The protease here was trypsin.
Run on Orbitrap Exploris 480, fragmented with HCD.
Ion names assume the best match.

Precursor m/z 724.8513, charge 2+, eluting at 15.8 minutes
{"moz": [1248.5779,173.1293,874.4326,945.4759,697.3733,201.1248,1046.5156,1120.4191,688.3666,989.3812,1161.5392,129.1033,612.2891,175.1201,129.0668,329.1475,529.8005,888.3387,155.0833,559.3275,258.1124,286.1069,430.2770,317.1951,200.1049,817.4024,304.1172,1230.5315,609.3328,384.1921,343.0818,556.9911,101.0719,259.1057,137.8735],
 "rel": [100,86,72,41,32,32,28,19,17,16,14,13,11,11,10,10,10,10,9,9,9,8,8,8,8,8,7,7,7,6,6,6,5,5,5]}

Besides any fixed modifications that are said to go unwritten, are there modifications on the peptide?
No, none.

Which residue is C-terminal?
Arginine, R.

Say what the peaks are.
175.12 (y1 +R), 317.20 (y3 +AA), 430.28 (y4 +I), 559.33 (y5 +E), 688.37 (y6 +E), 817.40 (y7 +E), 874.43 (y8 +G), 945.48 (y9 +A), 1046.52 (y10 +T), 1161.54 (y11 +D), 1248.58 (y12 +S), 201.12 (b2 +TV), 173.13 (a2), 101.07 (AG-CO internal), 129.07 (AG internal), 258.11 (AGE internal), 286.11 (SDT-H2O internal), 304.12 (SDT internal)

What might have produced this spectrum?
TVSDTAGEEEIAAR - high, 99%